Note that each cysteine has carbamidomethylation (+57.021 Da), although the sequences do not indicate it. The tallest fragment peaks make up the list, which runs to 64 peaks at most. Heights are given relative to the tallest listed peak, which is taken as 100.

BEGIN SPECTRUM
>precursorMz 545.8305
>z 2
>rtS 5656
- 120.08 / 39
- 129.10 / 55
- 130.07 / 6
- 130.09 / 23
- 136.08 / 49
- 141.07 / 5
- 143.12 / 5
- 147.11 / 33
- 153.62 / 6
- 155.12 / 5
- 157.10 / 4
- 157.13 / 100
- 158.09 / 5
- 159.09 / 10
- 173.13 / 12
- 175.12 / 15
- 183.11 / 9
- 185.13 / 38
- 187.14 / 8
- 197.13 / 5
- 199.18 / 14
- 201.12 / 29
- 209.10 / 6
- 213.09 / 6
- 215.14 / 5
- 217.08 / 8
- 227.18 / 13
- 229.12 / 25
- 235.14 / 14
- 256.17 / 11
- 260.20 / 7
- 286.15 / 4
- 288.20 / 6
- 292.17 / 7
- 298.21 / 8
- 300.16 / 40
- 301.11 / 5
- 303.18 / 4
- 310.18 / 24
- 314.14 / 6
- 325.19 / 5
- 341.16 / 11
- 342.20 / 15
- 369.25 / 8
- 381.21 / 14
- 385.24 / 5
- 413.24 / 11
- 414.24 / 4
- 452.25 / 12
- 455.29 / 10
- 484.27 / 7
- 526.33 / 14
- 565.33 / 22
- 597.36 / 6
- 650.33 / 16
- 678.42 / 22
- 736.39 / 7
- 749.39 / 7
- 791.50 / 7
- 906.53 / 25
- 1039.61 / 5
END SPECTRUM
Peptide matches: {"ALDIILAAYK": "99%"}
Theoretical neutral mass: 1089.6434 Da
Bonds covered: 8 of 9
Neutral mass: 1089.646 Da
Fragment matches: 147.11 y1, 310.18 y2, 381.21 y3, 452.25 y4, 565.33 y5, 678.42 y6, 791.50 y7, 906.53 y8, 185.13 b2, 300.16 b3, 413.24 b4, 526.33 b5, 129.10 y1-H2O, 130.09 y1-NH3, 292.17 y2-H2O, 157.13 a2, 385.24 a4, 199.18 internal II-CO, 201.12 internal LD-CO, 227.18 internal II, 229.12 internal LD, 256.17 internal LAA, 298.21 internal ILA, 342.20 internal LDI, 369.25 internal ILAA, 455.29 internal LDII, 136.08 imm Y

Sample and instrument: Conditions of this sample: organism: Clostridium kluyveri-dominated enrichment culture; material: cell pellet; medium: mineral medium. The proteins had been digested by trypsin. MS2 spectra: HCD, acquired on Q Exactive.